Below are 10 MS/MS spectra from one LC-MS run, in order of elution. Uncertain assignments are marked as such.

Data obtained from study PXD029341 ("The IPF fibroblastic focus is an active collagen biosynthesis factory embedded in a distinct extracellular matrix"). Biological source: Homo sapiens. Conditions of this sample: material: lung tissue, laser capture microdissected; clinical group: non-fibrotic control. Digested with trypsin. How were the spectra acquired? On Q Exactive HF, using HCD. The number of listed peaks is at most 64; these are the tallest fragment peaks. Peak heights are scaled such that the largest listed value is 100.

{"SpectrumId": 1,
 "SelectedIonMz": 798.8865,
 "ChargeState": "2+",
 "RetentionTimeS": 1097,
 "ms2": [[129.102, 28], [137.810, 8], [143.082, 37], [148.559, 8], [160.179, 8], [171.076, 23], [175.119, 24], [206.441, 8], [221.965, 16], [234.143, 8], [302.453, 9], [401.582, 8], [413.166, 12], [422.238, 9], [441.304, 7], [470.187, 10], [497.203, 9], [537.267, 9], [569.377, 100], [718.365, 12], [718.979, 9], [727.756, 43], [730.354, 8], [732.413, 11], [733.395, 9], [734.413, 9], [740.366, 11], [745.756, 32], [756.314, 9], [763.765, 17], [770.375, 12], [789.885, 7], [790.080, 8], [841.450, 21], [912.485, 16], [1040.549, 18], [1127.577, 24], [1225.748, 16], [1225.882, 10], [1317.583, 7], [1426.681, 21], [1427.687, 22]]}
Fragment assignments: 175.119 [y1], 841.450 [y9], 912.485 [y10], 1040.549 [y12], 1127.577 [y13], 1426.681 [y16], 770.375 [y17²⁺], 171.076 [b2], 470.187 [b5], 756.314 [b9], 143.082 [a2], 789.885 [prec-H2O²⁺], 413.166 [internal P(+15.99)P(+15.99)GE], 1427.687 [y16 M+1]
Possible sequences:
* GP(+15.99)P(+15.99)GESGAAGPTGPIGSR | 40%

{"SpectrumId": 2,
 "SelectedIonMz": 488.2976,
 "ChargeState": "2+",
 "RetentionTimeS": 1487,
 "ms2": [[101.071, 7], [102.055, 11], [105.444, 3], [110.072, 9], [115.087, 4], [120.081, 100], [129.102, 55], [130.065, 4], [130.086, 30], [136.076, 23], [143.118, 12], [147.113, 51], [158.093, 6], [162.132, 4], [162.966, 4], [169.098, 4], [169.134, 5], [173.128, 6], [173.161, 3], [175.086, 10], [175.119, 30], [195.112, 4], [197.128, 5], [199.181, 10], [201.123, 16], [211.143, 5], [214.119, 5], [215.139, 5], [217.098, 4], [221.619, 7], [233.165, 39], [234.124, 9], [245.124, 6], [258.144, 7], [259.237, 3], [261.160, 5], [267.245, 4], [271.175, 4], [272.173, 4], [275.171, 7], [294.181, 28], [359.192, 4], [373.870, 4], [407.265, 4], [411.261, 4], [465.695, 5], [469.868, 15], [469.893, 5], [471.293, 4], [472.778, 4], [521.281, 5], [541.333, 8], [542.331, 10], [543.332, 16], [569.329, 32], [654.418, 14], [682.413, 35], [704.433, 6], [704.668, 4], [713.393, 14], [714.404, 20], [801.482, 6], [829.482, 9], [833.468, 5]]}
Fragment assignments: 147.113 [y1], 294.181 [y2], 407.265 [y3], 704.433 [y6], 833.468 [y7], 359.192 [b3], 569.329 [b5], 682.413 [b6], 829.482 [b7], 129.102 [y1-H2O], 130.086 [y1-NH3], 541.333 [a5], 654.418 [a6], 801.482 [a7], 411.261 [internal SPLL], 471.293 [internal PLLF], 102.055 [imm. E], 120.081 [imm. F]
Possible sequences:
* K(+14.02)ESPLLFK | 90%
PTMs: methylation on K1

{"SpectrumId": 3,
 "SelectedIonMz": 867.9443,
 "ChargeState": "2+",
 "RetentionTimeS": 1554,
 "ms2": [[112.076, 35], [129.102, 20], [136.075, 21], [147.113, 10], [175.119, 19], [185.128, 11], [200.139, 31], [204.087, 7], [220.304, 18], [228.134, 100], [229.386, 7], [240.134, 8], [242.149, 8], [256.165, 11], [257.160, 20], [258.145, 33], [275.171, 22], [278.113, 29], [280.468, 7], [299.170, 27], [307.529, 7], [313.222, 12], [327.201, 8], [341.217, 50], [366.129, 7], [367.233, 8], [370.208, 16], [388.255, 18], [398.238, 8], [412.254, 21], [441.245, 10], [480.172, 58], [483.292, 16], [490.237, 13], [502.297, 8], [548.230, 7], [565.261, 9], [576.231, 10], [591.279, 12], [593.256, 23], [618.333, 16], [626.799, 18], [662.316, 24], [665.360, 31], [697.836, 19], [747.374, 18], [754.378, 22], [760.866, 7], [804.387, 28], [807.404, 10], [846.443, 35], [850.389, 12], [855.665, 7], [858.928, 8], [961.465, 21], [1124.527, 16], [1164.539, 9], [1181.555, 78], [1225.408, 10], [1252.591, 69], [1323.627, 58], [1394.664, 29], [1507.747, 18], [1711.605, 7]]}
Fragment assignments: 175.119 [y1], 490.237 [y4], 618.333 [y5], 747.374 [y6], 846.443 [y7], 961.465 [y8], 1124.527 [y9], 1181.555 [y10], 591.279 [y10²⁺], 1252.591 [y11], 626.799 [y11²⁺], 1323.627 [y12], 662.316 [y12²⁺], 1394.664 [y13], 697.836 [y13²⁺], 1507.747 [y14], 754.378 [y14²⁺], 228.134 [b2], 341.217 [b3], 412.254 [b4], 483.292 [b5], 129.102 [a1], 200.139 [a2], 313.222 [a3], 858.928 [prec-H2O²⁺], 185.128 [internal AL], 240.134 [internal EK-H2O], 256.165 [internal ALA], 258.145 [internal EK], 327.201 [internal ALAA], 136.075 [imm. Y]
Possible sequences:
* K(+27.99)ALAAAGYDVEKNNSR | 90%
PTMs: formylation on K1

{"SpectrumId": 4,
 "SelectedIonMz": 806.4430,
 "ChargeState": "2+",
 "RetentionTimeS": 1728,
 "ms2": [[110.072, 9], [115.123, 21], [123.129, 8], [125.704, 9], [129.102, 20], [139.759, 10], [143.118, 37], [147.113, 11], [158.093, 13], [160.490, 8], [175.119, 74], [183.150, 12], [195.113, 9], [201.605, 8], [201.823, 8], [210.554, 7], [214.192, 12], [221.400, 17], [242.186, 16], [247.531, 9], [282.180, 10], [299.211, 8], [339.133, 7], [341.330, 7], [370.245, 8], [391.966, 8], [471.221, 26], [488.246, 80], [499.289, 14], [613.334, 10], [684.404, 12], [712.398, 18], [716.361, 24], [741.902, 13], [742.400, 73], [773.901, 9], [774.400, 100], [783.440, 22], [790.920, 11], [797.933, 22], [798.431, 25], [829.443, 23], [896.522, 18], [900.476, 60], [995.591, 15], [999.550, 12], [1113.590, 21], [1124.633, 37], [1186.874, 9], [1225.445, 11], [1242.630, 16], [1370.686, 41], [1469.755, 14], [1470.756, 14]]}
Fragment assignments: 175.119 [y1], 488.246 [y4], 716.361 [y6], 829.443 [y7], 900.476 [y8], 999.550 [y9], 1113.590 [y10], 1242.630 [y11], 1370.686 [y13], 1469.755 [y14], 242.186 [b2], 299.211 [b3], 370.245 [b4], 499.289 [b5], 613.334 [b6], 712.398 [b7], 783.440 [b8], 896.522 [b9], 995.591 [b10], 1124.633 [b11], 158.093 [y1-NH3], 471.221 [y4-NH3], 282.180 [b3-NH3], 115.123 [a1], 214.192 [a2], 684.404 [a7], 797.933 [prec-NH3²⁺], 798.431 [prec-NH3²⁺ M+1], 1470.756 [y14 M+1]
Possible sequences:
* K(+14.02)VGAENVAIVEPSER | 90%
PTMs: methylation on K1

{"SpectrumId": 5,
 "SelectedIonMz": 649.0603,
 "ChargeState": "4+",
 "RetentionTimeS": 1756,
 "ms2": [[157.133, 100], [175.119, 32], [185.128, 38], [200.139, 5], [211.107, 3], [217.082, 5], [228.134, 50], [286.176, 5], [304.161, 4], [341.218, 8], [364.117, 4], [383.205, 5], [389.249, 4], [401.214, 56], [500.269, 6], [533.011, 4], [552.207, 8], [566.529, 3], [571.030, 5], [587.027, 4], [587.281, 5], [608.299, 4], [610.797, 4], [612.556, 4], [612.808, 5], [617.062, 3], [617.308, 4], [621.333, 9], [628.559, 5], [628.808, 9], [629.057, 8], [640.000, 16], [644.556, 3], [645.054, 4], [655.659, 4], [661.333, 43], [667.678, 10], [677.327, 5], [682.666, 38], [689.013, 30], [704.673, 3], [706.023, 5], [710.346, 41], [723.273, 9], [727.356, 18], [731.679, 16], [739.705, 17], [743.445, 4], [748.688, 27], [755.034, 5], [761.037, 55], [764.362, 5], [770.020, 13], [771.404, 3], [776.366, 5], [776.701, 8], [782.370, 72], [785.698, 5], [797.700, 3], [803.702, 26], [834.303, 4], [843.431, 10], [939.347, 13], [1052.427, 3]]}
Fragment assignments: 175.119 [y1], 389.249 [y3], 843.431 [y8], 500.269 [y9²⁺], 621.333 [y11²⁺], 682.666 [y17³⁺], 731.679 [y18³⁺], 770.020 [y19³⁺], 803.702 [y20³⁺], 185.128 [b2], 286.176 [b3], 157.133 [a2], 644.556 [prec-H2O⁴⁺], 364.117 [internal TDM(+15.99)], 383.205 [internal ERP]
Possible sequences:
* ALTDM(+15.99)PQM(+31.99)RMELERPGGNEITR | 15%
* ALTDM(+31.99)PQMRM(+15.99)ELERPGGNEITR | 10%
* ALTDMPQM(+31.99)RM(+15.99)ELERPGGNEITR | 10%
The peaks do not settle the modification site.

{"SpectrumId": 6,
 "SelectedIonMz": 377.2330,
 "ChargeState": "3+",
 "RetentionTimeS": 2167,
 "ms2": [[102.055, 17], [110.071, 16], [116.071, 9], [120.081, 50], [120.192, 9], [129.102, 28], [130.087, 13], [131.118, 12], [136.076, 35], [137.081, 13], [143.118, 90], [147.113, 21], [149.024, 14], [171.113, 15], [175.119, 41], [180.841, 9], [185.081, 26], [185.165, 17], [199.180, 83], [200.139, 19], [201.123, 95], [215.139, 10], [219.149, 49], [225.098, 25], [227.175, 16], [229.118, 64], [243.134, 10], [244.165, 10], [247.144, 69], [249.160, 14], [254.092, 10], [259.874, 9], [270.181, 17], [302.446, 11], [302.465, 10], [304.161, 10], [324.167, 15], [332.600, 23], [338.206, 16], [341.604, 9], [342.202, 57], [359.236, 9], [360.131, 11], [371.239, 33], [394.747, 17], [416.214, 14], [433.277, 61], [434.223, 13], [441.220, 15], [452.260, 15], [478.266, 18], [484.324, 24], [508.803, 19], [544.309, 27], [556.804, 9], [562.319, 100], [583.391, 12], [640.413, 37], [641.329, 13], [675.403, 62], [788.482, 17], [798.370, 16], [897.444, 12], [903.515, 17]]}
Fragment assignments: 147.113 [y1], 433.277 [y4], 562.319 [y5], 675.403 [y6], 338.206 [y6²⁺], 788.482 [y7], 394.747 [y7²⁺], 903.515 [y8], 452.260 [y8²⁺], 508.803 [y9²⁺], 227.175 [b2], 342.202 [b3], 129.102 [y1-H2O], 130.087 [y1-NH3], 544.309 [y5-H2O], 199.180 [a2], 416.214 [internal ESGK(+14.02)], 102.055 [imm. E]
Possible sequences:
* ILDLIESGK(+14.02)K | 85%
PTMs: methylation on K9

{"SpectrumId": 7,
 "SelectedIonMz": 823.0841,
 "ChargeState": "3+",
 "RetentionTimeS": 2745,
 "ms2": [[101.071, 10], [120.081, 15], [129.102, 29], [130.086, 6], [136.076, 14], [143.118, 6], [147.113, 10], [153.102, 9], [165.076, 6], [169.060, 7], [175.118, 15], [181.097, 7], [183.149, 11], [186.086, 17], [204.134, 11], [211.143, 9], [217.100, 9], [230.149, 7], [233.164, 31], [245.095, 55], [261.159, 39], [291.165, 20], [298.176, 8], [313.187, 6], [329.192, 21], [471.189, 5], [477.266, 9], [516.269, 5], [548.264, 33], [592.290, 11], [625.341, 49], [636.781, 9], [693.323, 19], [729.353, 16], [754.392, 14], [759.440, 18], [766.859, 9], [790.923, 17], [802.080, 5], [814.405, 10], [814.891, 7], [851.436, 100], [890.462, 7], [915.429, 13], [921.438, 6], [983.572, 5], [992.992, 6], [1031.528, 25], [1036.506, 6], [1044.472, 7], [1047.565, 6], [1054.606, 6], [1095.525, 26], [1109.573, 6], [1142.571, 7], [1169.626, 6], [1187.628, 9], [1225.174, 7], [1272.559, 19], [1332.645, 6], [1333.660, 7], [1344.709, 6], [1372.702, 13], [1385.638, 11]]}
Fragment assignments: 175.118 [y1], 329.192 [y3], 625.341 [y6], 851.436 [y8], 1095.525 [y10], 548.264 [y10²⁺], 992.992 [y18²⁺], 1036.506 [y19²⁺], 186.086 [b2], 1372.702 [b13], 1031.528 [y10-CH4SO], 516.269 [y10-CH4SO²⁺], 169.060 [b2-NH3], 1344.709 [a13], 298.176 [internal PLS], 471.189 [internal PM(+15.99)PE], 101.071 [imm. Q], 136.076 [imm. Y]
Possible sequences:
* GQPLSPEK(+14.02)YVTSAPM(+15.99)PEPQAPGR | 30%
* GQPLSPE(+14.02)KYVTSAPM(+15.99)PEPQAPGR | 5%
The peaks do not settle the modification site.

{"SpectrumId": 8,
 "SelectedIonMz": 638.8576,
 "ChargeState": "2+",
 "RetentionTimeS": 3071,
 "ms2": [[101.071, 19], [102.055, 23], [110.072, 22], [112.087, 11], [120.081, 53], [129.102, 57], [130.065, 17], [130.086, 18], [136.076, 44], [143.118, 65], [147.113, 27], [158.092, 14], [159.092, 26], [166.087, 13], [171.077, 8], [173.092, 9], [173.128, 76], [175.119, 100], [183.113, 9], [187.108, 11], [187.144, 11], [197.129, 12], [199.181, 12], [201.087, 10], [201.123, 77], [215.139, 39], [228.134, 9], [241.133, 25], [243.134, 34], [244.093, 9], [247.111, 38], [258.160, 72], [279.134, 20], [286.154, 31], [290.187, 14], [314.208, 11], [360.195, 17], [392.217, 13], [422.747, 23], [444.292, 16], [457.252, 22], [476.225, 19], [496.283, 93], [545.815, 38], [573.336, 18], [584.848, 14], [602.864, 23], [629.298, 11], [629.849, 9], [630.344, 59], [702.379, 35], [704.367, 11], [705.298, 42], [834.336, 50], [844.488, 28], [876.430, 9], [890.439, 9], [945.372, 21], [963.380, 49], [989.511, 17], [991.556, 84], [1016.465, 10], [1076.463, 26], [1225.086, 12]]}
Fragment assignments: 175.119 [y1], 444.292 [y4], 573.336 [y5], 702.379 [y6], 844.488 [y7], 422.747 [y7²⁺], 991.556 [y8], 496.283 [y8²⁺], 545.815 [y9²⁺], 286.154 [b2], 890.439 [b7], 989.511 [b8], 158.092 [y1-NH3], 258.160 [a2], 629.849 [prec-H2O²⁺], 630.344 [prec-NH3²⁺], 290.187 [internal FK(+14.02)], 102.055 [imm. E], 112.087 [imm. R-NH3], 120.081 [imm. F], 159.092 [imm. W]
Possible sequences:
* WVFK(+14.02)EEGVLR | 90%
PTMs: methylation on K4

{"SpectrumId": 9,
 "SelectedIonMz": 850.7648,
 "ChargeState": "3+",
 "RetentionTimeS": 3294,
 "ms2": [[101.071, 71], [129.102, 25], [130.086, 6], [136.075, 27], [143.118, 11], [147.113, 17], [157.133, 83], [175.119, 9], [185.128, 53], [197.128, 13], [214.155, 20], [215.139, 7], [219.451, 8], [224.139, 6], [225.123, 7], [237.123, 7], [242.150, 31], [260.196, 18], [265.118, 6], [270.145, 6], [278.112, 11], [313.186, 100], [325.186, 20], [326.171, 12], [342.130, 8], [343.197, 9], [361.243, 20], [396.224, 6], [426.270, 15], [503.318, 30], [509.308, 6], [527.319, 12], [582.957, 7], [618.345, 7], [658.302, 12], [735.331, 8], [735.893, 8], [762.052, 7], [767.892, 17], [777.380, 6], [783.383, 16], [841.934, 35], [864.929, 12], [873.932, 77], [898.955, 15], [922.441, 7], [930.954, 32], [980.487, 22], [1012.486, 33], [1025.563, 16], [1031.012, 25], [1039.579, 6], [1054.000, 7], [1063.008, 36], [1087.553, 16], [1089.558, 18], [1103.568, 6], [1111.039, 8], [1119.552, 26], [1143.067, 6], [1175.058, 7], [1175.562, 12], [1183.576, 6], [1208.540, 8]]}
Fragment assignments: 147.113 [y1], 260.196 [y2], 361.243 [y3], 503.318 [y5], 618.345 [y6], 1089.558 [y10], 767.892 [y14²⁺], 873.932 [y16²⁺], 930.954 [y17²⁺], 1012.486 [y18²⁺], 1063.008 [y19²⁺], 1119.552 [y20²⁺], 1183.576 [y21²⁺], 185.128 [b2], 313.186 [b3], 426.270 [b4], 527.319 [b5], 129.102 [y1-H2O], 130.086 [y1-NH3], 1025.563 [y10-CH4SO], 735.893 [y14-CH4SO²⁺], 841.934 [y16-CH4SO²⁺], 864.929 [y16-H2O²⁺], 898.955 [y17-CH4SO²⁺], 922.441 [y17-NH3²⁺], 980.487 [y18-CH4SO²⁺], 1031.012 [y19-CH4SO²⁺], 1054.000 [y19-H2O²⁺], 1087.553 [y20-CH4SO²⁺], 1111.039 [y20-NH3²⁺], 1175.058 [y21-NH3²⁺], 509.308 [b5-H2O], 157.133 [a2], 197.128 [internal LT-H2O], 214.155 [internal IQ-CO], 215.139 [internal LT], 237.123 [internal TY-CO], 242.150 [internal IQ], 265.118 [internal TY], 278.112 [internal YN], 325.186 [internal QLT-H2O], 342.130 [internal PDE], 343.197 [internal QLT], 658.302 [internal PDESSK(+14.02)], 101.071 [imm. Q], 136.075 [imm. Y], 1175.562 [y21-NH3²⁺ M+1]
Possible sequences:
* AIQLTYNPDESSK(+14.02)PNM(+15.99)IDAATLK | 60%
* AIQLTYNPDE(+14.02)SSKPNM(+15.99)IDAATLK | 10%
* AIQLTYNPDESSK(+14.02)P(+15.99)NMIDAATLK | 10%
The peaks do not settle the modification site.

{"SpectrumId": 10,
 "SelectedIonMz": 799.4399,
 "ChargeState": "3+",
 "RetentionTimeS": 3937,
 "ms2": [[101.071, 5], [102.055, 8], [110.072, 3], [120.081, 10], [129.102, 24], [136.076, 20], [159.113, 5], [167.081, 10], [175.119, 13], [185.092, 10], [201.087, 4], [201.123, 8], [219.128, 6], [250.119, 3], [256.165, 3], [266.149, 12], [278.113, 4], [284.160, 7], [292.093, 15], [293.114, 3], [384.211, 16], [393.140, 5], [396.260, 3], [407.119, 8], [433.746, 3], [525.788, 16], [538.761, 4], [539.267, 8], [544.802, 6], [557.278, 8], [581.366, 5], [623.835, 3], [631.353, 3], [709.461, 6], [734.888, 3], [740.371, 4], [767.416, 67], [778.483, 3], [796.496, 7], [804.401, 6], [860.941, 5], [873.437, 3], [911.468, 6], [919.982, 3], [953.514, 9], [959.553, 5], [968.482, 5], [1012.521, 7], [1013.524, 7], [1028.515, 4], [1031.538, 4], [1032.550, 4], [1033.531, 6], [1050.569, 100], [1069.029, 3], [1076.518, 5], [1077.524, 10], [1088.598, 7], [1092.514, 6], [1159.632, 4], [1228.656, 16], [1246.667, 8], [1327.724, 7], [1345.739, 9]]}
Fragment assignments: 175.119 [y1], 557.278 [y5], 767.416 [y7], 384.211 [y7²⁺], 433.746 [y8²⁺], 953.514 [y9], 1050.569 [y10], 525.788 [y10²⁺], 396.260 [b4], 709.461 [b7], 796.496 [b8], 959.553 [b9], 1088.598 [b10], 544.802 [b10²⁺], 1159.632 [b11], 1246.667 [b12], 623.835 [b12²⁺], 1345.739 [b13], 539.267 [y5-H2O], 1032.550 [y10-H2O], 266.149 [b3-NH3], 778.483 [b8-H2O], 1228.656 [b12-H2O], 1327.724 [b13-H2O], 167.081 [internal PS-H2O], 185.092 [internal PS], 201.087 [internal EA], 201.123 [internal IS], 284.160 [internal SVP], 293.114 [internal YE], 581.366 [internal PGISLL], 102.055 [imm. E], 110.072 [imm. H], 136.076 [imm. Y]
Possible sequences:
* KPGISLLSYEASVPSVPISTHGR picked at isotope +1 | 99%
PTMs: none